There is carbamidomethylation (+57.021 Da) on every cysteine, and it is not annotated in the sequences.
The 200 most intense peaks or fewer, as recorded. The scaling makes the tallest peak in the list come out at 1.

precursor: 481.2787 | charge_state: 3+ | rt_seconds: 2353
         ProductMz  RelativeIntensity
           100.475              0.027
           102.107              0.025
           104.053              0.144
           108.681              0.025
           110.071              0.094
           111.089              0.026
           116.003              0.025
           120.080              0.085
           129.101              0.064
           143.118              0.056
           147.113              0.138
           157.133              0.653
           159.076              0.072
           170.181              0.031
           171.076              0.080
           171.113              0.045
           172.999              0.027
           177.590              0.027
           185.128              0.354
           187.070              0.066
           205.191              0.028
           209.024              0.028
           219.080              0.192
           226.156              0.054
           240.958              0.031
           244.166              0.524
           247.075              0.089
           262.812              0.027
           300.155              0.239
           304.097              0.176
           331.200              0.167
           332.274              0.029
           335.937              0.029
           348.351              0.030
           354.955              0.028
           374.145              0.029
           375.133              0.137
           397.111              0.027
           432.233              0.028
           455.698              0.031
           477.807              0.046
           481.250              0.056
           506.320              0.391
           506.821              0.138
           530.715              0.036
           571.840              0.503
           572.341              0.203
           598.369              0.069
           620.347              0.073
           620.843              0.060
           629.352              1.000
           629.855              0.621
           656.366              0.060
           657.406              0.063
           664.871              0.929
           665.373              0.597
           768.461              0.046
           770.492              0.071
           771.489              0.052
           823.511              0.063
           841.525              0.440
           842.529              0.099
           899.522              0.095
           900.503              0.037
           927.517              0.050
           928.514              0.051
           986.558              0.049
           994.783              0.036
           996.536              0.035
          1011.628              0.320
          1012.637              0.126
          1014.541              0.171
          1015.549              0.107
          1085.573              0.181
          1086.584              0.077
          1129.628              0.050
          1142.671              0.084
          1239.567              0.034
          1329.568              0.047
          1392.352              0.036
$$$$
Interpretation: LADMGIAIRVASPK
Reliability: 99%
Alternatives: none close
Mods: none
Share of listed intensity explained: 81%
Backbone bonds with an ion: 11 of 13
Protein match: RNA-splicing ligase RtcB homolog (RTCB, Q9Y3I0)
Organism: Homo sapiens
Precursor neutral mass: 1440.814 Da
Residues the ladder does not order: R9-A11
Fragment matches:
y1	147.11
y2	244.17
y3	331.20
y6	657.41
y7	770.49
y8	841.53
y9^2	477.81
y10	1011.63
y10^2	506.32
y11	1142.67
y11^2	571.84
y12^2	629.35
y13^2	664.87
b2	185.13
b3	300.16
y1-H2O	129.10
y2-H2O	226.16
y8-H2O	823.51
y12-H2O^2	620.35
a2	157.13
GI-CO internal	143.12
AS internal	159.08
GI internal	171.11
AD internal	187.07
DM-CO internal	219.08
DM internal	247.08
DMG internal	304.10
ADMG internal	375.13
M immonium	104.05
y10^2 isotope	506.82
y11^2 isotope	572.34
y12-H2O^2 isotope	620.84
y12^2 isotope	629.86
y13^2 isotope	665.37
y7 isotope	771.49
y8 isotope	842.53
y10 isotope	1012.64

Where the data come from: The sample derives from Homo sapiens. Proteins were cut into peptides with trypsin. Fragmentation | HCD.